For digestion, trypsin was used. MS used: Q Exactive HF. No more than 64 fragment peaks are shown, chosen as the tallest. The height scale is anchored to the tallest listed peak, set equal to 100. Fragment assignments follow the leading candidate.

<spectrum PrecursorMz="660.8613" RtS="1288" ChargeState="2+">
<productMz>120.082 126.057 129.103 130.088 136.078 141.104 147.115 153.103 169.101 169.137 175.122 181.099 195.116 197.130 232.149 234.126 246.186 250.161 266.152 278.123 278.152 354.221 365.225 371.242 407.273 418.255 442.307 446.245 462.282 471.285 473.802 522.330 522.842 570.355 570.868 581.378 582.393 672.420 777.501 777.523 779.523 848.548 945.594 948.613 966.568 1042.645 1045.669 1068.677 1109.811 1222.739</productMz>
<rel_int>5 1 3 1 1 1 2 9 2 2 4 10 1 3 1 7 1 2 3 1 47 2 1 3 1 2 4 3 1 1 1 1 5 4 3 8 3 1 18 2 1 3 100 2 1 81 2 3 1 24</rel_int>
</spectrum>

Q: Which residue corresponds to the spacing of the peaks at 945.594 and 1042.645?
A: The observed gap, 97.051, agrees with the residue mass of proline (P), 97.053.

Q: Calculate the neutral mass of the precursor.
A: 1319.708 Da, from (m/z − 1.00728) × 2.

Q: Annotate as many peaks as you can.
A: 371.242 = y3, 581.378 = y5, 777.501 = y7, 848.548 = y8, 945.594 = y9, 1042.645 = y10, 570.355 = y11(2+), 181.099 = b2-H3PO4, 278.152 = b3-H3PO4, 446.245 = b5-H3PO4, 197.130 = PV internal, 266.152 = PPA internal

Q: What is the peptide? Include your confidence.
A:
- T[Phospho]PPPAPVPIPVR: high, 99%

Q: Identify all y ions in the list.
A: y3, y5, y7, y8, y9, y10 and y11.

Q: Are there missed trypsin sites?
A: Zero.